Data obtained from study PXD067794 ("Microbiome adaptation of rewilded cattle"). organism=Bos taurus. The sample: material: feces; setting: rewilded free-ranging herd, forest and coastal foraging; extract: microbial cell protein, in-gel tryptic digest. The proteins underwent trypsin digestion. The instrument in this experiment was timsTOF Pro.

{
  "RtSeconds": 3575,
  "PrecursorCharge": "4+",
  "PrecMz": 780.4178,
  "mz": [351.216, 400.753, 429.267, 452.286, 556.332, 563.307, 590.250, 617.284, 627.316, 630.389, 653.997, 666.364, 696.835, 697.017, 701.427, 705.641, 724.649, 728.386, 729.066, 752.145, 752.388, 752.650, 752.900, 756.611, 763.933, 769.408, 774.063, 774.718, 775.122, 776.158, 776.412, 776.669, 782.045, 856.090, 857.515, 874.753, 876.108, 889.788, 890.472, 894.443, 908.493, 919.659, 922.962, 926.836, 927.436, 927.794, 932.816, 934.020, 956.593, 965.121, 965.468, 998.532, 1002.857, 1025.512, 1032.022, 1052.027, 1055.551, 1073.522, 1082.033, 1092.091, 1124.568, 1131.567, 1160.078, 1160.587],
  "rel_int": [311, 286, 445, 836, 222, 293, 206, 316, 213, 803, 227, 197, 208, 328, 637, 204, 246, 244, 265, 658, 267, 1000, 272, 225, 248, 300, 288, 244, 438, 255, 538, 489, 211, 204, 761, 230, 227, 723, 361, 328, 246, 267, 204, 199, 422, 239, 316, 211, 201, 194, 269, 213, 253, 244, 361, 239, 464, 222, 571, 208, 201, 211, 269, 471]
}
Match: IPLQPNFQADQFQGKWYTVGVAGNAIKK (confidence 0.90)
Mods: none
Chemical formula: C145H220N38O39
Matched intensity: 45%
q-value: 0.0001
From protein: Lipocalin 2 (LCN2, E1B6Z6)
Residues: 53-80
Taxon: Bos taurus
Neutral mass: 3117.642 Da
Order taken from the database: P2-Q4, P5-A9, F12-T18, G23-K28
Marked peaks: y7²⁺ 351.22; y8²⁺ 400.75; y9²⁺ 429.27; b4 452.29; y6 630.39; y7 701.43; y27⁴⁺ 752.15; precursor-NH3⁴⁺ 776.16; precursor-NH3⁴⁺ 13C 776.41; precursor-NH3⁴⁺ 13C2 776.67; y9 857.52; y24³⁺ 889.79; y17²⁺ 934.02; y10 956.59; y19²⁺ 1055.55; b18-NH3²⁺ 1073.52; b18²⁺ 1082.03; b10 1124.57; b19²⁺ 1131.57; b20²⁺ 1160.08; b20²⁺ 13C 1160.59